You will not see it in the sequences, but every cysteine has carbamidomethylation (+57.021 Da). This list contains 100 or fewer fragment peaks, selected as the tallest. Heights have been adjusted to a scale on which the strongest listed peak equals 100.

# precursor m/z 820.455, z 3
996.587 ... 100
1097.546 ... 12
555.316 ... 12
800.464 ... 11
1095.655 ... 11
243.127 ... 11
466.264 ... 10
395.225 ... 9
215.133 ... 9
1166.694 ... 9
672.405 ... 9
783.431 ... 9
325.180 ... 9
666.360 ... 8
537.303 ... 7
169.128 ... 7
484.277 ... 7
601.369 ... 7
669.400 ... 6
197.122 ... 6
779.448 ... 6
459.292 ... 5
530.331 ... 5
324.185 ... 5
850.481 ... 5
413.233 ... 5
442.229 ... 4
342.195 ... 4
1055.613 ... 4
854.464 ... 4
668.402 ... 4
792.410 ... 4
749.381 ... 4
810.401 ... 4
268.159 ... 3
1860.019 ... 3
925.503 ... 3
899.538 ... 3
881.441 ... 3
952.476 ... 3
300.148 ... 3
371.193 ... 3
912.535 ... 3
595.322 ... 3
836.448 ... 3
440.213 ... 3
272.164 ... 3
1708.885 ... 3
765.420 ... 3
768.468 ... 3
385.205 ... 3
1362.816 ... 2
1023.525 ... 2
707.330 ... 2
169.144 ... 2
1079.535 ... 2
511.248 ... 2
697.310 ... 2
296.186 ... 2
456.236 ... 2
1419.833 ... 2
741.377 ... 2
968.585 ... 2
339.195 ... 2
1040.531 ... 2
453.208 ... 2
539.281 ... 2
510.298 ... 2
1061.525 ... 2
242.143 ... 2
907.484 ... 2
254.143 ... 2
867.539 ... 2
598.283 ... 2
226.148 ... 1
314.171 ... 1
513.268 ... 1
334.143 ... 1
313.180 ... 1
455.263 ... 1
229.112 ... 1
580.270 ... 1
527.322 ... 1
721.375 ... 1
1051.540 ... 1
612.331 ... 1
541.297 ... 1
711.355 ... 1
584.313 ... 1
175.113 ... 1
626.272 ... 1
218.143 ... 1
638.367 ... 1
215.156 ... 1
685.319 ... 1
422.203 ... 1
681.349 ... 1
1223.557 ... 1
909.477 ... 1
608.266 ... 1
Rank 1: EIVAAALDAADGPVAVPVQAAAGALAK (99%)
PTMs: none; Elemental formula: C109H183N29O35; Theoretical neutral mass: 2458.3431 Da; Matched intensity: 56%; Backbone bonds with an ion: 17 of 26; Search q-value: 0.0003; Neutral mass: 2458.343 Da; Residues the ladder does not order: E1-A5, P13-V14, G23-K27
Peaks accounted for: {"459.29": "y5", "530.33": "y6", "601.37": "y7", "672.41": "y8", "800.46": "y9", "899.54": "y10", "996.59": "y11", "1095.66": "y12", "1166.69": "y13", "1362.82": "y15", "1419.83": "y16", "484.28": "b5", "555.32": "b6", "668.40": "b7", "783.43": "b8", "854.46": "b9", "925.50": "b10", "1040.53": "b11", "1097.55": "b12", "395.23": "b4-H2O", "466.26": "b5-H2O", "537.30": "b6-H2O", "765.42": "b8-H2O", "836.45": "b9-H2O", "907.48": "b10-H2O", "1079.54": "b12-H2O", "527.32": "a6", "371.19": "int(AALD)"}

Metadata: The analysed material came from Streptomyces rimosus subsp. rimosus. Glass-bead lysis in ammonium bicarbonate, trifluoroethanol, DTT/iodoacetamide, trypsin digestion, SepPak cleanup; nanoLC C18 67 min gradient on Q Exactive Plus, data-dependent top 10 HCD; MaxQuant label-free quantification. The proteins were cleaved with trypsin. Where isotope peaks gave a fragment's charge, it was converted to its singly charged m/z.